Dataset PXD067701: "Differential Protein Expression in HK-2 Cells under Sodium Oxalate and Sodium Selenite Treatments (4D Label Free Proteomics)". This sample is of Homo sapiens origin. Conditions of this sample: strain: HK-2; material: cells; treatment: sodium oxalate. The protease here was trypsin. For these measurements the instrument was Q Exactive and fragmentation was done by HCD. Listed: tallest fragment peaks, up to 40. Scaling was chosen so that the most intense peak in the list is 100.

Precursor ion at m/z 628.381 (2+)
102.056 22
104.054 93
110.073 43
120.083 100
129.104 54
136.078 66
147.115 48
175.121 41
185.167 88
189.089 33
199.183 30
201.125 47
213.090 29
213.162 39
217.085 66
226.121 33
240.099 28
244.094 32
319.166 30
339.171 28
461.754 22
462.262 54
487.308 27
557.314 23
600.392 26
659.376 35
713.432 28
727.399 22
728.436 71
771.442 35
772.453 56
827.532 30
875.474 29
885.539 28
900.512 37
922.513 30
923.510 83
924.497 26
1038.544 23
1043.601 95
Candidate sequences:
* LVSEVQIAQLR | almost certain
Calculated monoisotopic mass: 1254.7296 Da; Intensity explained: 21%; Bond coverage: 5 of 10; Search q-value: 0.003; From protein: Extended synaptotagmin-2 (ESYT2, A0FGR8)
Marked peaks: 175.12 = y1 | 487.31 = y4 | 600.39 = y5 | 827.53 = y7 | 1043.60 = y9 | 213.16 = b2 | 185.17 = a2 | 102.06 = Imm-E